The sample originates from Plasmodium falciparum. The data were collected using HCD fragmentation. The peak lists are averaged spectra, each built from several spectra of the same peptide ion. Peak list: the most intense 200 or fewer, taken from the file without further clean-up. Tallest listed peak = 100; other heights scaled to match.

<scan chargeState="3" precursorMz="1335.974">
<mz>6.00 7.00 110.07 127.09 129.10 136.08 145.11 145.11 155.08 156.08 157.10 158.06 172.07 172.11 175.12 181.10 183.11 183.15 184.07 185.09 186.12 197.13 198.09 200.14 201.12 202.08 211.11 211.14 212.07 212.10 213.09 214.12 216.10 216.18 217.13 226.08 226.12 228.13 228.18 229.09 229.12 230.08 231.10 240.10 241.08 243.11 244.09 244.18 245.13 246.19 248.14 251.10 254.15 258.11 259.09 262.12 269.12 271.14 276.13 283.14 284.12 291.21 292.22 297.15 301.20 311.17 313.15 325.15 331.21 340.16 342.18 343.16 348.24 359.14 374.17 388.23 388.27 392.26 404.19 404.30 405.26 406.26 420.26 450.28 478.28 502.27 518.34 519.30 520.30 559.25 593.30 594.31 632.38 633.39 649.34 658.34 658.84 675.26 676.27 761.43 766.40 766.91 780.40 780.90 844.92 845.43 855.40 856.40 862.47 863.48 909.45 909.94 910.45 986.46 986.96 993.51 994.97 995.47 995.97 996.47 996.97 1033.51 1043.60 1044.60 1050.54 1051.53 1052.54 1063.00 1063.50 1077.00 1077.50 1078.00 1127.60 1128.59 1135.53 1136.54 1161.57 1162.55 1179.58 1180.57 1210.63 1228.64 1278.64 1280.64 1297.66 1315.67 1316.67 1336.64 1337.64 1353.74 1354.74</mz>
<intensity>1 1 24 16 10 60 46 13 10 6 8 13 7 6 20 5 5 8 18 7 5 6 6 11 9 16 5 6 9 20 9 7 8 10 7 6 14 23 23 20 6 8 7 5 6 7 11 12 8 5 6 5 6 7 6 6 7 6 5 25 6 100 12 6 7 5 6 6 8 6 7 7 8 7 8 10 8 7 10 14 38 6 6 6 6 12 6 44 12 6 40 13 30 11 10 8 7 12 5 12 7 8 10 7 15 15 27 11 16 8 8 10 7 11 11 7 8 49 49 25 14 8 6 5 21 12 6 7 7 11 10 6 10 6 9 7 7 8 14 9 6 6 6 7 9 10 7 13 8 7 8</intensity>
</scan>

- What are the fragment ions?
  y1 +K[iTRAQ4plex]: 291.21
y2 +N: 405.26
y3 +N: 519.30
y4 +I: 632.38
y5 +E: 761.43
y6 +T: 862.47
y7 +M: 993.51
y8 +G: 1050.54
y9 +E: 1179.58
y10 +V: 1278.64
b1 +[iTRAQ4plex]-V: 244.18
b2 +S: 331.21
b3 +F: 478.28
b4 +D: 593.30
b6 +FD: 855.40
b7 +K[iTRAQ4plex]: 1127.60
b8 +T: 1228.64
b9 +S: 1315.67
b9 2+: 658.34
b11 2+ +PF: 780.40
b12 2+ +E: 844.92
b13 2+ +E: 909.45
b15 2+ +GD: 995.47
b16 2+ +Y: 1077.00
y2-NH3: 388.23
y3-NH3: 502.27
y8-NH3: 1033.51
y9-H2O: 1161.57
y9-NH3: 1162.55
b8-H2O: 1210.63
b9-H2O: 1297.66
b9-H2O 2+: 649.34
b15-H2O 2+: 986.46
a1: 216.18
a3: 450.28
int SP-CO: 157.10
int SN-H2O: 184.07
int SP: 185.09
int NV-CO: 186.12
int VQ-CO: 200.14
int VE-CO: 201.12
int SN: 202.08
int VE-H2O: 211.11
int TE-H2O: 213.09
int NV: 214.12
int PF-CO: 217.13
int VQ: 228.13
int NN: 229.09
int VE: 229.12
int TE: 231.10
int EE-H2O: 241.08
int PF: 245.13
int QF-CO: 248.14
int EE: 259.09
int QF: 276.13
int NVE-H2O: 325.15
int INN: 342.18
int NVE: 343.16
int PFE: 374.17
int PFEEGD: 675.26
immonium Y: 136.08
whole tag: 145.11
y1 isotope: 292.22
y2 isotope: 406.26
y3 isotope: 520.30
b4 isotope: 594.31
y4 isotope: 633.39
b9 2+ isotope: 658.84
int PFEEGD isotope: 676.27
b11 2+ isotope: 780.90
b12 2+ isotope: 845.43
b6 isotope: 856.40
y6 isotope: 863.48
b13 2+ isotope: 909.94
b13 2+ 2nd isotope: 910.45
b15-H2O 2+ isotope: 986.96
b15 2+ isotope: 995.97
b15 2+ 2nd isotope: 996.47
b15 2+ 3rd isotope: 996.97
y8 isotope: 1051.53
y8 2nd isotope: 1052.54
b16 2+ isotope: 1077.50
b16 2+ 2nd isotope: 1078.00
b7 isotope: 1128.59
y9 isotope: 1180.57
b9 isotope: 1316.67

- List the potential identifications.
  [iTRAQ4plex]-VSFDFDK[iTRAQ4plex]TSPFEEGDYVQFSNVEGMTEINNK[iTRAQ4plex]
Match probability: 99%
Also possible: none in contention

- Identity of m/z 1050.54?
  The identity of the m/z 1050.54 peak is y8: the last 8 residues (GMTEINNK), charge 1+.

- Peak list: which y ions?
  y1, y2, y3, y4, y5, y6, y7, y8, y9 and y10.

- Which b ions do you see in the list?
  b1, b2, b3, b4, b6, b7, b8, b9, b11, b12, b13, b15 and b16.